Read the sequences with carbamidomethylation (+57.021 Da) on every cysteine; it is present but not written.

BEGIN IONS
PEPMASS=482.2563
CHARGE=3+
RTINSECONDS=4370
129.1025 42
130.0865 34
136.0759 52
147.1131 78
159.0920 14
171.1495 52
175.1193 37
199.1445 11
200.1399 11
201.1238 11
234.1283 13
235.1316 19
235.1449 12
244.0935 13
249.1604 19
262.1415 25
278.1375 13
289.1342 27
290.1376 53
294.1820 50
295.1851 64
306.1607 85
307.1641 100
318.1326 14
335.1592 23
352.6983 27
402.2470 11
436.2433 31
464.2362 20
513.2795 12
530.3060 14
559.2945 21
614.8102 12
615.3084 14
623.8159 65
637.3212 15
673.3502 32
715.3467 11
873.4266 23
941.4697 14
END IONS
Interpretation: VVENIADRLEMR
Match confidence: 0.99
Could also be: -
PTMs: none; Chemical formula: C60H105N19O20S; Calculated mass: 1443.7504 Da; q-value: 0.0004; Protein's organism: Fusobacterium nucleatum; Order not fixed by the main ion series: N4-D7, R8-E10
What each peak is:
ion	m/z
y2	306.1607
y10++	623.8159
a2	171.1495
y1	175.1193
y11++	673.3502
y5++	352.6983
y2-NH3	289.1342
y7-NH3	873.4266
y9++	559.2945
y10-NH3++	615.3084
y10-H2O++	614.8102
b2	199.1445

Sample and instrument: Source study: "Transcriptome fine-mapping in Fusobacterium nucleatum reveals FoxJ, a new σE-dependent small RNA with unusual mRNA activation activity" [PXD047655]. The sample material stems from Fusobacterium nucleatum subsp. nucleatum ATCC 23726. Sample conditions: strain: ATCC 23726; material: cells; genome: NZ_CP028109.1. Digest: trypsin. Peptides were fragmented with HCD and the spectra were recorded on Orbitrap Fusion.